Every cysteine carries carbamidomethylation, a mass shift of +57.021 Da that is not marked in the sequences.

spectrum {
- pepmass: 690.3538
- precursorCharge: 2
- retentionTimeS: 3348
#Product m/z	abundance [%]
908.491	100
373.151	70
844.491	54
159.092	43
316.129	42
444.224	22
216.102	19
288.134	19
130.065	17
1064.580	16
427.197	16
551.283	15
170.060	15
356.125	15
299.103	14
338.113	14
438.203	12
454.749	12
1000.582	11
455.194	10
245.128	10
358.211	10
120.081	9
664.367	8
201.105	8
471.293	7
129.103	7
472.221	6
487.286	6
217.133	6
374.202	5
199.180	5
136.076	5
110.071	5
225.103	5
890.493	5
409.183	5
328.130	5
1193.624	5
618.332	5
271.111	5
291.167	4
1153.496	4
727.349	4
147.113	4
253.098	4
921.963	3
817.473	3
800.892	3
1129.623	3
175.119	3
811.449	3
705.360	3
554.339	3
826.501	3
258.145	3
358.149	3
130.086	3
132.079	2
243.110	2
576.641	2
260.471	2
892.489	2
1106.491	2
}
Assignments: 147.113 = y1 +K; 291.167 = y3 +SG; 438.203 = y4 +M[+15.9949]; 551.283 = y5 +L; 664.367 = y6 +I; 908.491 = y8 +PF; 454.749 = y8^2; 1064.580 = y10 +GV; 1193.624 = y11 +E; 316.129 = b2 +WE; 373.151 = b3 +G; 472.221 = b4 +V; 129.103 = y1-H2O; 130.086 = y1-NH3; 374.202 = y4-CH4SO; 487.286 = y5-CH4SO; 844.491 = y8-CH4SO; 1000.582 = y10-CH4SO; 1129.623 = y11-CH4SO; 288.134 = a2; 444.224 = a4; 217.133 = int PF-CO; 245.128 = int PF; 358.211 = int PFI; 471.293 = int PFIL; 618.332 = int PFILM[+15.9949]; 705.360 = int PFILM[+15.9949]S; 120.081 = Imm-F; 159.092 = Imm-W
Plausible peptides: {"WEGVPFILM[+15.9949]SGK": "very strong"}
Modifications: oxidation on M9
Precursor error: -1.8 ppm
Bonds covered: 9 of 11
Taxon: Homo sapiens
Residues whose order the peaks leave open: P5-F6, S10-G11

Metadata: Derived from Homo sapiens. Enzyme used for proteolysis: trypsin. MS/MS fragmentation: HCD.